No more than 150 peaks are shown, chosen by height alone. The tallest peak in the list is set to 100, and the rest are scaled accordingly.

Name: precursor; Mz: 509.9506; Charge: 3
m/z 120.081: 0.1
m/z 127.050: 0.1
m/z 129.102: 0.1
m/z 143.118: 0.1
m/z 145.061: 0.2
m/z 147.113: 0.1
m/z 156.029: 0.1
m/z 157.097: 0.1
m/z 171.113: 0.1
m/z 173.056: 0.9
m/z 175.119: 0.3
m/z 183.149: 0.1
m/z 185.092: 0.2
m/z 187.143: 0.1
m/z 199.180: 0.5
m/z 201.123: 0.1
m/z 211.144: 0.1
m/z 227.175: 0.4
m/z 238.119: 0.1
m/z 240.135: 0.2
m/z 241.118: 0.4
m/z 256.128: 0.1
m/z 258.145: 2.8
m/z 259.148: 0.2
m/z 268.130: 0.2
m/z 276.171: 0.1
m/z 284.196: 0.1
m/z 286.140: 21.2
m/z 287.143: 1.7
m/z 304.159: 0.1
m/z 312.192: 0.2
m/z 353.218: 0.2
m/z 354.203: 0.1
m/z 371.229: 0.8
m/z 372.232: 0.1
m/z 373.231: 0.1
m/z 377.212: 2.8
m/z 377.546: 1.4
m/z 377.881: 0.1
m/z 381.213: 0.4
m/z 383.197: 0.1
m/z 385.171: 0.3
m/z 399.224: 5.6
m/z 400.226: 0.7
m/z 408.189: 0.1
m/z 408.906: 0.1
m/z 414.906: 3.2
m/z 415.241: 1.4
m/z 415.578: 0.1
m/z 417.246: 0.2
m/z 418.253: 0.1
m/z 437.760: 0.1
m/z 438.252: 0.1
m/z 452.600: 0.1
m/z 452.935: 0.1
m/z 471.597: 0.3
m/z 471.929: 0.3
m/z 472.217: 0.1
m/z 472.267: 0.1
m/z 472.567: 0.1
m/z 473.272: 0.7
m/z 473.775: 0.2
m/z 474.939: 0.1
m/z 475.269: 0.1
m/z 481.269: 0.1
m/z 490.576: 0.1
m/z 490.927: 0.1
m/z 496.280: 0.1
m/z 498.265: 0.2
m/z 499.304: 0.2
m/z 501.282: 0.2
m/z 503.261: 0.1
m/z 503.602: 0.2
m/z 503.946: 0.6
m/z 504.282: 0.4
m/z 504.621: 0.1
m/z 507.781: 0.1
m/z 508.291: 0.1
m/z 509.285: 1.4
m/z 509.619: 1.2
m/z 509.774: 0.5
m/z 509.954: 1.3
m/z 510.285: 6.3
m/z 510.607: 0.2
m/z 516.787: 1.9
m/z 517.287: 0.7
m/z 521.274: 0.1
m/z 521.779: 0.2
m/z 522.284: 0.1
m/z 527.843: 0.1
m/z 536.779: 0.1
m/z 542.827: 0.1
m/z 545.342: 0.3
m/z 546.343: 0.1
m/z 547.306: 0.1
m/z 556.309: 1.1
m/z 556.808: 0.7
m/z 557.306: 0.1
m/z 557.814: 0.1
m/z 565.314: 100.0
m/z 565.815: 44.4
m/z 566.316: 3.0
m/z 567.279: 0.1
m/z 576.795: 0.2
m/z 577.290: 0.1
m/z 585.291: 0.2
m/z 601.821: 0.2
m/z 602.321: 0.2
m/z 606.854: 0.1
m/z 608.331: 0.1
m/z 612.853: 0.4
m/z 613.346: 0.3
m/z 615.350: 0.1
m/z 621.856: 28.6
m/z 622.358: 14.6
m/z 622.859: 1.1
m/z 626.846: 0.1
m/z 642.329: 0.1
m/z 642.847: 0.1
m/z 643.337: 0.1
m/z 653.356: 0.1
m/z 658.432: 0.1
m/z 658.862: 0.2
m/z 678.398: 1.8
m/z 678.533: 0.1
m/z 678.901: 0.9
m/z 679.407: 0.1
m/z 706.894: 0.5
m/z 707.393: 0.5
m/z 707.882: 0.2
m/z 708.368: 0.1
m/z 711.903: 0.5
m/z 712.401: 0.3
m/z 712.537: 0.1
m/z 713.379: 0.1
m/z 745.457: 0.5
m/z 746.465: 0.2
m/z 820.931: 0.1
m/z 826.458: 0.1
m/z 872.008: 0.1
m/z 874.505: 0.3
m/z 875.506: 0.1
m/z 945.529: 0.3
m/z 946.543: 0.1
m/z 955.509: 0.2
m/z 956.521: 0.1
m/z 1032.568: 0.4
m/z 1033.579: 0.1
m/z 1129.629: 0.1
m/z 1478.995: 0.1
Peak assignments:
175.119 → y1 +R
304.159 → y2 +E
417.246 → y3 +L
545.342 → y4 +K
745.457 → y6 +SI
373.231 → y6²⁺
874.505 → y7 +E
945.529 → y8 +A
473.272 → y8²⁺
1032.568 → y9 +S
516.787 → y9²⁺
1129.629 → y10 +P
565.314 → y10²⁺
621.856 → y11²⁺ +L
414.906 → y11³⁺
678.398 → y12²⁺ +L
452.600 → y12³⁺
173.056 → b2 +DG
286.140 → b3 +L
399.224 → b4 +L
496.280 → b5 +P
507.781 → y9-H2O²⁺
613.346 → y11-NH3²⁺
268.130 → b3-H2O
381.213 → b4-H2O
145.061 → a2
258.145 → a3
371.229 → a4
503.946 → parent-H2O³⁺
509.954 → parent³⁺
143.118 → GL-CO internal
157.097 → PS-CO internal
171.113 → GL internal
183.149 → LP-CO internal
185.092 → PS internal
199.180 → LL-CO internal
201.123 → SI internal
211.144 → LP internal
227.175 → LL internal
238.119 → PSA-H2O internal
256.128 → PSA internal
284.196 → GLL internal
385.171 → PSAE internal
585.291 → PSAESI internal
259.148 → a3 isotope
287.143 → b3 isotope
372.232 → a4 isotope
400.226 → b4 isotope
415.241 → y11³⁺ isotope
415.578 → y11³⁺ 2nd isotope
418.253 → y3 isotope
452.935 → y12³⁺ isotope
473.775 → y8²⁺ isotope
504.282 → parent-H2O³⁺ isotope
504.621 → parent-H2O³⁺ 2nd isotope
517.287 → y9²⁺ isotope
546.343 → y4 isotope
565.815 → y10²⁺ isotope
566.316 → y10²⁺ 2nd isotope
622.358 → y11²⁺ isotope
622.859 → y11²⁺ 2nd isotope
678.901 → y12²⁺ isotope
679.407 → y12²⁺ 2nd isotope
746.465 → y6 isotope
875.506 → y7 isotope
1033.579 → y9 isotope
Suggested sequence: DGLLPSAESIKLER
Conf.: 0.90
Chemical formula: C66H114N18O23
Observed mass: 1526.830 Da

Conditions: Sample details: run type: standard. Fragmentation was carried out by HCD. Origin: chemical peptide synthesis.